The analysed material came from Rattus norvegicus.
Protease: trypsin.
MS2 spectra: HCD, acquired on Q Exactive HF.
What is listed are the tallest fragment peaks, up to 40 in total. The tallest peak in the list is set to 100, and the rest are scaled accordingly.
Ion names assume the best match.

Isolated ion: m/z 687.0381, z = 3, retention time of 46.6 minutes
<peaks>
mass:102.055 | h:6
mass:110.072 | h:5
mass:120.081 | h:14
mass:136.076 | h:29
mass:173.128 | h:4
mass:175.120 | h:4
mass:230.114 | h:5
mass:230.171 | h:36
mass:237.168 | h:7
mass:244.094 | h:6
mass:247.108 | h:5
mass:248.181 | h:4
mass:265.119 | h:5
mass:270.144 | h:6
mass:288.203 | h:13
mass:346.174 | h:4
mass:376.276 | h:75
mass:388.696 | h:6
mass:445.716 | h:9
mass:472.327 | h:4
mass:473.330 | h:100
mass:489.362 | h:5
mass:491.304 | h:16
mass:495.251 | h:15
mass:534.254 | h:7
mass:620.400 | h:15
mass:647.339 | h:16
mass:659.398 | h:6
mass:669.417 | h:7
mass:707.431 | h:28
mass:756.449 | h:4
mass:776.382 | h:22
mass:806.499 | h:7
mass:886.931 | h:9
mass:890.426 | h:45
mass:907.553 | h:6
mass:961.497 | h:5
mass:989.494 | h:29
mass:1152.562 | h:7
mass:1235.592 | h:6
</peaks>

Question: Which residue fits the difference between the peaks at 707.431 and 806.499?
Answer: The gap comes to 99.068. The residue that fits is valine (V), residue mass 99.068.

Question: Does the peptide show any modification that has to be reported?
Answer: Yes, record a TMT 6/10/11-plex tag on the N-terminus, carbamidomethylation on C2 and a TMT 6/10/11-plex tag on K14.

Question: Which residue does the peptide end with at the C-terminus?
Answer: K = lysine.

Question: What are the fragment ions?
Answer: [(376.276, "y1 +K(+229.16)"), (473.330, "y2 +P"), (237.168, "y2++"), (620.400, "y3 +F"), (707.431, "y4 +S"), (806.499, "y5 +V"), (907.553, "y6 +T"), (534.254, "b3 +(+229.16)-GC(+57.02)S"), (647.339, "b4 +L"), (776.382, "b5 +E"), (890.426, "b6 +N"), (989.494, "b7 +V"), (1152.562, "b8 +Y"), (1235.592, "b9-H2O"), (961.497, "a7"), (244.094, "EN internal"), (247.108, "YT-H2O internal"), (265.119, "YT internal"), (102.055, "Imm-E"), (120.081, "Imm-F"), (136.076, "Imm-Y"), (230.171, "intact tag")]

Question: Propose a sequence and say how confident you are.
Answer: (+229.16)-GC(+57.02)SLENVYTVSFPK(+229.16)
Probability correct: 99%

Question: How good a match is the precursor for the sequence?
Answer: Calculated m/z 687.0360 implies an error of +3.1 ppm.

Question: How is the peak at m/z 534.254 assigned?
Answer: m/z 534.254 is b3: the first 3 residues (GCS), charge 1+.